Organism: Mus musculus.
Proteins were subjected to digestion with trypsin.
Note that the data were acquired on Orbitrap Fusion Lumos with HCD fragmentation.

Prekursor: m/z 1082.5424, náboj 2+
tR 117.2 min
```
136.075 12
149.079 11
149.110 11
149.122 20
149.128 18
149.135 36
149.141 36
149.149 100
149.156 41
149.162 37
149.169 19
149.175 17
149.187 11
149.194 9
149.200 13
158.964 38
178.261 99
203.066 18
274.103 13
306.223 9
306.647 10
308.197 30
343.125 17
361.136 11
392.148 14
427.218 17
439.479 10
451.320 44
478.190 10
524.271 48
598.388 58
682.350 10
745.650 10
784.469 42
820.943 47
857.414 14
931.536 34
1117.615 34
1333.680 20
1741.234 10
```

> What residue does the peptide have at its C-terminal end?
Lysine, symbol K.

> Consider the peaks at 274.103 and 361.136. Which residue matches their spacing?
The residue mass of serine (S) is 87.032, which matches the gap of 87.033.

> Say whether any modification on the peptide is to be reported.
Yes. Present: a TMTpro tag on K15.

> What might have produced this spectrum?
SDASYPPITDWFWFK[TMTpro], probability 99%

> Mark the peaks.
{"y(2)": 598.388, "internal-PPITD": 524.271, "y(10)²⁺": 820.943, "y(1)": 451.320, "y(3)": 784.469, "y(5)": 1117.615, "y(4)": 931.536, "internal-PPI": 308.197, "y(7)": 1333.680, "b(2)": 203.066, "internal-PITD": 427.218, "b(4)-H2O": 343.125, "b(3)": 274.103, "Imm-Y": 136.075, "b(4)": 361.136}

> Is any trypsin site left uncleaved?
No missed cleavages.